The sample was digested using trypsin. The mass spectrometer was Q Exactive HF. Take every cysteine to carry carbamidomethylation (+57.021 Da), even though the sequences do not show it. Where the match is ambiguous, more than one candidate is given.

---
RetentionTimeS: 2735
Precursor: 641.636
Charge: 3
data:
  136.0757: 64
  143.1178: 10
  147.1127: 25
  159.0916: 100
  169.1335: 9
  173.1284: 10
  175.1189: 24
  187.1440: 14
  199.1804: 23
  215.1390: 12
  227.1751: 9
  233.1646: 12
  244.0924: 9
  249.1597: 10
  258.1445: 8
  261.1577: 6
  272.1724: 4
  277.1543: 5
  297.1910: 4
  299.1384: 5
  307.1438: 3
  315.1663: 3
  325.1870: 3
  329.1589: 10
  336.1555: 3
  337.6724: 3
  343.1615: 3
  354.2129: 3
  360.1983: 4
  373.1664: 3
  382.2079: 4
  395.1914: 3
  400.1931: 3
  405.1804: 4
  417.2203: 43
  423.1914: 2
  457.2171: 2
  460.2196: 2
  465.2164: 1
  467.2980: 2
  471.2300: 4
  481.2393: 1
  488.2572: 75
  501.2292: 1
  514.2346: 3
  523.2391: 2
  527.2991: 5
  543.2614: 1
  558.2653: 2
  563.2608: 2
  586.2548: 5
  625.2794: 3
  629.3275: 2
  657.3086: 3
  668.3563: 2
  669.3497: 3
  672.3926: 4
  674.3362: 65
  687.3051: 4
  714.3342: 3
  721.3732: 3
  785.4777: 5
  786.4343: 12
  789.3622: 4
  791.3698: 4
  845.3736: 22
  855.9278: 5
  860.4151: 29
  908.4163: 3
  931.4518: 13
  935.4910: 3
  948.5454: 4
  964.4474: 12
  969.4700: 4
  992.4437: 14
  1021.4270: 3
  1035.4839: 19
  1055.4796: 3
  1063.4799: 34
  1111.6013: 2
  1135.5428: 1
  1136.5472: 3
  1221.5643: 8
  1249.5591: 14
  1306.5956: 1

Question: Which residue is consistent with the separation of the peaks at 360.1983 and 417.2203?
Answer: Delta = 57.0220; match: glycine (G) (residue mass 57.0215).

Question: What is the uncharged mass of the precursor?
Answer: Mass (neutral) 1921.886 Da, computed as (m/z − 1.00728) × 3.

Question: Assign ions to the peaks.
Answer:
y1 +R	175.1189
y3 +NA	360.1983
y4 +G	417.2203
y5 +A	488.2572
y6 +W	674.3362
y6++	337.6724
y7 +W	860.4151
y8 +A	931.4518
y10 +GF	1135.5428
b3 +GRD	329.1589
b4 +Q	457.2171
b5 +E	586.2548
b6 +T	687.3051
b8 +TG	845.3736
b8++	423.1914
b9 +F	992.4437
b10 +A	1063.4799
b11 +W	1249.5591
b11++	625.2794
y4-NH3	400.1931
y5-NH3	471.2300
y6-NH3	657.3086
y14-NH3++	789.3622
b10-H2O++	523.2391
a5	558.2653
a9	964.4474
a10	1035.4839
a11	1221.5643
internal-DQ	244.0924
internal-WW	373.1664
imm W	159.0916

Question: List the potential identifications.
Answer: GRDQETTGFAWWAGNAR - confident